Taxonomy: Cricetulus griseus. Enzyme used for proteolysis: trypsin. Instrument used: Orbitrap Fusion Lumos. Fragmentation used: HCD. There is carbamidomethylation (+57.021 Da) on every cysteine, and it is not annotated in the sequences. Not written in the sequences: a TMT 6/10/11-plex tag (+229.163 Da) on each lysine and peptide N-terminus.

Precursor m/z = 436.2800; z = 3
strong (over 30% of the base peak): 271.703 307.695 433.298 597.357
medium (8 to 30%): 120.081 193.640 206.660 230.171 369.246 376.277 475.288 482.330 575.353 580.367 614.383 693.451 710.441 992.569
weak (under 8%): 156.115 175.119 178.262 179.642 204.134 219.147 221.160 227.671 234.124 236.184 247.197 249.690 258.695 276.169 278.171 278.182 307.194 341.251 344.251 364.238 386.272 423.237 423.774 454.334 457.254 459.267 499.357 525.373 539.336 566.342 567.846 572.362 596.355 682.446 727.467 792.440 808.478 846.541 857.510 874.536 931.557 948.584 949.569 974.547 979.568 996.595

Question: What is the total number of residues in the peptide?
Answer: 7 amino acid residues.

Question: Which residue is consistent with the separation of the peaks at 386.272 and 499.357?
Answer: Spacing 113.085 -> leucine or isoleucine (L/I), residue mass 113.084.

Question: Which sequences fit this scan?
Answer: {"RIDLFGK": "firm"}

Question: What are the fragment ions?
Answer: imm. F (120.08), b1++ (193.64), intact tag (230.17), b3++ (307.70), b4++ (364.24), y1 (376.28), b1 (386.27), y2 (433.30), b2-NH3 (482.33), b2 (499.36), y3 (580.37), b3-NH3 (597.36), b3 (614.38), y4 (693.45), b4-NH3 (710.44), b4 (727.47), y5 (808.48), a5 (846.54), b5-NH3 (857.51), b5 (874.54), b6 (931.56)

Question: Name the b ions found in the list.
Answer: b1, b2, b3, b4, b5 and b6.

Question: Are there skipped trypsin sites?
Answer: The chain stayed uncut after R1, which makes 1.

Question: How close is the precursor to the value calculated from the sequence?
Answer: The deviation from the calculated m/z of 436.2798 is +0.5 ppm.

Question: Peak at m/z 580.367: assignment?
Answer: Identity of m/z 580.367: y3 - the last 3 residues (FGK), charge 1+.